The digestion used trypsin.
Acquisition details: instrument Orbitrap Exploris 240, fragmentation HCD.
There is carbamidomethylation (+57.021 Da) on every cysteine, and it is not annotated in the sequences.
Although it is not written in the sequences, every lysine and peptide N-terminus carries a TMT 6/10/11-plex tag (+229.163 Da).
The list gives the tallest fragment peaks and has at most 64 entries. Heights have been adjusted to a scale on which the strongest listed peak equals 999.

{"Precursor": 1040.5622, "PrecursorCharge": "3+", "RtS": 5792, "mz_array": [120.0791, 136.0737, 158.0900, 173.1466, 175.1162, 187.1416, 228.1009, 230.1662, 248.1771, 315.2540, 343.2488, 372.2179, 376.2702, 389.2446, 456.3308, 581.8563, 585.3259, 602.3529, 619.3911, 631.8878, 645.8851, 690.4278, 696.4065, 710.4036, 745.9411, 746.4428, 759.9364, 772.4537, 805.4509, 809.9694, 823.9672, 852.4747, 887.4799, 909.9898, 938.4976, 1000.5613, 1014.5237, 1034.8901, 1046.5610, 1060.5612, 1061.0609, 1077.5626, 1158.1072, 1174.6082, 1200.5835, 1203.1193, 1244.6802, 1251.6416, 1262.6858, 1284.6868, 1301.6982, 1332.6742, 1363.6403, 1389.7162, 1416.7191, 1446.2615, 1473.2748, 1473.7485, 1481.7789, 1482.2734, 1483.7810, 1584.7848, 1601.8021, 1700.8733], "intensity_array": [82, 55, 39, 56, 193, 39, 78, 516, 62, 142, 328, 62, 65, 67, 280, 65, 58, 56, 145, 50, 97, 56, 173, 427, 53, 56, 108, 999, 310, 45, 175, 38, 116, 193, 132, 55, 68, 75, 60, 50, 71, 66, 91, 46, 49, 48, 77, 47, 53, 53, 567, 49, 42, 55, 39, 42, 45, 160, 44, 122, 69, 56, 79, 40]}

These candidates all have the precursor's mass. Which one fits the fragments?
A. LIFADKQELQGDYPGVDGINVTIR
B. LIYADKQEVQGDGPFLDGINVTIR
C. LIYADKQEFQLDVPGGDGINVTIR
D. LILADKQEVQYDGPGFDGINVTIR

B - LIYADKQEVQGDGPFLDGINVTIR.

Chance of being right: 99%
Matched peaks:
y1+: 175.1162
y3+: 389.2446
y5+: 602.3529
y7+: 772.4537
y8+: 887.4799
y9+: 1000.5613
y11+: 1244.6802
y12+: 1301.6982
y13+: 1416.7191
y14+: 1473.7485
y15+: 1601.8021
y16+: 1700.8733
y19++: 1158.1072
y22++: 1332.6742
b1+: 343.2488
b2+: 456.3308
b3+: 619.3911
b4+: 690.4278
b5+: 805.4509
b6++: 581.8563
b7++: 645.8851
b8++: 710.4036
b9++: 759.9364
b10++: 823.9672
b11++: 852.4747
b12++: 909.9898
b13++: 938.4976
b15++: 1060.5612
b17++: 1174.6082
b18++: 1203.1193
b23++: 1473.2748
y1-NH3+: 158.0900
y3-NH3+: 372.2179
y5-NH3+: 585.3259
y15-NH3+: 1584.7848
a1+: 315.2540
precursor-NH3+++: 1034.8901
immonium F: 120.0791
immonium Y: 136.0737
tag ion: 230.1662
b15++ iso1: 1061.0609